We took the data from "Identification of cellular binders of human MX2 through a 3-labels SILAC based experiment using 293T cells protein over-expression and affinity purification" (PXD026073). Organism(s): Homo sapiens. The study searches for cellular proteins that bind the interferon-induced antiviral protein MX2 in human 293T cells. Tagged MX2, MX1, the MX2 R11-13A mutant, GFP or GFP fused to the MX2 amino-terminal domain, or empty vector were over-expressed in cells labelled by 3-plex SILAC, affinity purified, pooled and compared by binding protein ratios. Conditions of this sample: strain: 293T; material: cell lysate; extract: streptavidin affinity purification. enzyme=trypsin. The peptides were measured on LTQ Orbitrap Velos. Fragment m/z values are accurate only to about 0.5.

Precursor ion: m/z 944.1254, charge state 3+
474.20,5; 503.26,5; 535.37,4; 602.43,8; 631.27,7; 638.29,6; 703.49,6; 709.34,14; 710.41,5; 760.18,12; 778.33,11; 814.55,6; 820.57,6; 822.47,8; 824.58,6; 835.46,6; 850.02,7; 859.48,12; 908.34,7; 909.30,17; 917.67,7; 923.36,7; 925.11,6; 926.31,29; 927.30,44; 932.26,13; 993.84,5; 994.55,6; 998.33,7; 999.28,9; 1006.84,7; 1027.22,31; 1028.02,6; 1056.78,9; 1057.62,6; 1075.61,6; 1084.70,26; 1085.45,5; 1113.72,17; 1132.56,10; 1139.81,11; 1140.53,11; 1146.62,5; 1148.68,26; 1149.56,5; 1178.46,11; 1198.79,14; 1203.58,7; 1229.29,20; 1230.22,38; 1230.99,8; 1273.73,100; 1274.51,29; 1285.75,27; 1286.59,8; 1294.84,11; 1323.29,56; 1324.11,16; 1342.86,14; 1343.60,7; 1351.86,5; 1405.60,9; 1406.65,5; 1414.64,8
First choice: GKVSYQDYEIEISDASE[+57.0215]VEKEINK
Certainty: possible, 45%
Alternative assignments: GKVSYQDYEIEISD[+57.0215]ASEVEKEINK [unlikely, 15%]; GKVSYQDYEIEISDASEVEK[+57.0215]EINK [unlikely, 5%]; GKVSYQDYEIEISDASEVE[+57.0215]KEINK [unlikely, 5%]
Localization is not certain.
Observed mass: 2829.354 Da
Ion assignments, assuming the first:
474.20,5 unassigned; 503.26,5 y4; 535.37,4 b5; 602.43,8 y10++; 631.27,7 y5; 638.29,6 unassigned; 703.49,6 y12++; 709.34,14 unassigned; 710.41,5 unassigned; 760.18,12 unassigned; 778.33,11 b7; 814.55,6 unassigned; 820.57,6 unassigned; 822.47,8 unassigned; 824.58,6 y14++; 835.46,6 unassigned; 850.02,7 b15++; 859.48,12 y7; 908.34,7 unassigned; 909.30,17 unassigned; 917.67,7 unassigned; 923.36,7 b8-H2O; 925.11,6 unassigned; 926.31,29 unassigned; 927.30,44 unassigned; 932.26,13 unassigned; 993.84,5 unassigned; 994.55,6 unassigned; 998.33,7 unassigned; 999.28,9 unassigned; 1006.84,7 unassigned; 1027.22,31 y17++; 1028.02,6 unassigned; 1056.78,9 unassigned; 1057.62,6 unassigned; 1075.61,6 unassigned; 1084.70,26 y18++; 1085.45,5 unassigned; 1113.72,17 unassigned; 1132.56,10 y9; 1139.81,11 unassigned; 1140.53,11 unassigned; 1146.62,5 unassigned; 1148.68,26 y19++; 1149.56,5 unassigned; 1178.46,11 unassigned; 1198.79,14 unassigned; 1203.58,7 y10; 1229.29,20 b21++; 1230.22,38 y20++; 1230.99,8 unassigned; 1273.73,100 y21++; 1274.51,29 unassigned; 1285.75,27 b22++; 1286.59,8 unassigned; 1294.84,11 unassigned; 1323.29,56 y22++; 1324.11,16 unassigned; 1342.86,14 b23++; 1343.60,7 unassigned; 1351.86,5 unassigned; 1405.60,9 y12; 1406.65,5 y12 iso1; 1414.64,8 unassigned